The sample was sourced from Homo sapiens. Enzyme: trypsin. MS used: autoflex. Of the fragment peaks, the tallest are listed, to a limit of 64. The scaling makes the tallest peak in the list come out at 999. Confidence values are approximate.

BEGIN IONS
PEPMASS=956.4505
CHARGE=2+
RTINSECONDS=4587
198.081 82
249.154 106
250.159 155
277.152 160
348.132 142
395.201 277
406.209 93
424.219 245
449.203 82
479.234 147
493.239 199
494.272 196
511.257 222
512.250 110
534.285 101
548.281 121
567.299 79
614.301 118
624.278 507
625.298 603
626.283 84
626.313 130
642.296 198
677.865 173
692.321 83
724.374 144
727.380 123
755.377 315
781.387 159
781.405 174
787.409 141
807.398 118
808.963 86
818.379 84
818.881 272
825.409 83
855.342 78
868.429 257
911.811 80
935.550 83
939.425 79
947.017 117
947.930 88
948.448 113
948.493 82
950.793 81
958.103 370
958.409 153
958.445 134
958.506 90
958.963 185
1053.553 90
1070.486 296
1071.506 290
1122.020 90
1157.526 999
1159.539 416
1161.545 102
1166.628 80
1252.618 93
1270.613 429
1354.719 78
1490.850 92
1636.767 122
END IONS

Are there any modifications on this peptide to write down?
No, there is none to report.

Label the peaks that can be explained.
[(395.201, "y3+ +YGR"), (494.272, "y4+ +V"), (724.374, "y6+ +VM"), (781.405, "y7+ +G"), (868.429, "y8+ +S"), (1070.486, "y10+ +DS"), (1157.526, "y11+ +S"), (1270.613, "y12+ +I"), (818.379, "y15++ +FSM"), (277.152, "b2+ +YI"), (424.219, "b3+ +F"), (511.257, "b4+ +S"), (642.296, "b5+ +M"), (755.377, "b6+ +I"), (1252.618, "y12-H2O+"), (692.321, "y13-H2O++"), (406.209, "b3-H2O+"), (493.239, "b4-H2O+"), (624.278, "b5-H2O+"), (939.425, "b8-H2O+"), (614.301, "a5+"), (727.380, "a6+"), (947.930, "p-NH3++"), (479.234, "internal-IFSM")]

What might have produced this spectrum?
YIFSMISDSSGVMVYGR (99%)

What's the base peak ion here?
m/z 1157.526 corresponds to y11+, i.e. the last 11 residues (SDSSGVMVYGR), charge 1+.

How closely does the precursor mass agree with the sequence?
The mass error is -2.2 ppm, as the calculated m/z is 956.4526.

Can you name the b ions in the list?
b2, b3, b4, b5 and b6.